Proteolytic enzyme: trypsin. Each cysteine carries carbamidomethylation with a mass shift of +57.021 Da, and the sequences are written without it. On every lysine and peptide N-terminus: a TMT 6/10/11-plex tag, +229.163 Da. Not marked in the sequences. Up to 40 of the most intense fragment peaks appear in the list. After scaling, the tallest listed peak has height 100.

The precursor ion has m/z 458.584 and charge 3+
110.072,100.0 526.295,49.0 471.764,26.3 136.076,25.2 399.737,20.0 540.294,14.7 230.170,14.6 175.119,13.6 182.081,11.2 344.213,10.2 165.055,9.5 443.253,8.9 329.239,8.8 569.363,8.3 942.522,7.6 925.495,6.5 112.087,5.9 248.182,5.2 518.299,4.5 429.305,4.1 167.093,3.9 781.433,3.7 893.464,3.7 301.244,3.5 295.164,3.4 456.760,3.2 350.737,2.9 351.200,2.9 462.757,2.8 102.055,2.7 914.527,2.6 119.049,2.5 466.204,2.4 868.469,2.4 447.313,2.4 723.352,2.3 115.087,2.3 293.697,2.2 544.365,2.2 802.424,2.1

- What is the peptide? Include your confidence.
  1. VTRPDSGHLY: 99%

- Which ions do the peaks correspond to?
  110.072 → Imm-H
471.764 → b7 2+
136.076 → Imm-Y
399.737 → b5 2+
540.294 → b8 2+
230.170 → intact tag
182.081 → y1
443.253 → b6 2+
329.239 → b1
569.363 → b3-NH3
942.522 → b7
925.495 → b7-NH3
112.087 → Imm-R-NH3
781.433 → b5-NH3
301.244 → a1
295.164 → y2
462.757 → b7-H2O 2+
914.527 → a7
868.469 → b6-NH3
293.697 → b3 2+

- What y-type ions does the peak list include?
  y1 and y2.

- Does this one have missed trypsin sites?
  No missed sites.